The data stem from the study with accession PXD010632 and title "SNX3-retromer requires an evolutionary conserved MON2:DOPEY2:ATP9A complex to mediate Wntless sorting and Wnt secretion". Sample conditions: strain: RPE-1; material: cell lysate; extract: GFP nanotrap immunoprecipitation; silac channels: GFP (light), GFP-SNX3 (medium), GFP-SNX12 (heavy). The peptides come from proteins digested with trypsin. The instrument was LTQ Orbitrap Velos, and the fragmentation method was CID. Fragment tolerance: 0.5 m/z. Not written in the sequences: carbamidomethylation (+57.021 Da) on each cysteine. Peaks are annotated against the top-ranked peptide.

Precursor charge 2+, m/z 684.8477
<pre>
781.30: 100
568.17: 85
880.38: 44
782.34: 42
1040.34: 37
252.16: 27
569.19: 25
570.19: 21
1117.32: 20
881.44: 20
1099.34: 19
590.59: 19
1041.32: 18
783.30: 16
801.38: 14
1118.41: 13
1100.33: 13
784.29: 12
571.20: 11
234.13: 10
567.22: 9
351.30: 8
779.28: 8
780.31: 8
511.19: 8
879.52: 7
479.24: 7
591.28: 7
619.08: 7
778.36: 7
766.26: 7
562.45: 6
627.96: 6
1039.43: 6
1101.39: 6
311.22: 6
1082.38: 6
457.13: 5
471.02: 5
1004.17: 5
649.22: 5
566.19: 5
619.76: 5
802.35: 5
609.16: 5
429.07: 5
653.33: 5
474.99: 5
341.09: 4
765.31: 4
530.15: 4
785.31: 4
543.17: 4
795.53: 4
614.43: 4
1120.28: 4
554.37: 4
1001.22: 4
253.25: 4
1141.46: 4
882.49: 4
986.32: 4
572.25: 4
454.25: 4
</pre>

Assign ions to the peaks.
  781.30 y7
  568.17 y5
  880.38 y8
  782.34 y7 iso1
  1040.34 y9
  252.16 y2
  569.19 y5 iso1
  1117.32 b11
  881.44 y8 iso1
  1099.34 b11-H2O
  1041.32 y9 iso1
  801.38 b8
  1118.41 b11 iso1
  1100.33 b11-H2O iso1
  234.13 y2-H2O
  351.30 y3
  511.19 y4
  311.22 b4-H2O
  471.02 b5-H2O
  649.22 y6-H2O
  802.35 b8 iso1
  1001.22 b10-NH3
  1141.46 y10

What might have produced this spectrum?
LGGTCVNVGCVPK(+8.01) (0.99)

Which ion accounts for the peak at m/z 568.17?
Assignment for m/z 568.17: y5, i.e. the last 5 residues (GCVPK), charge 1+.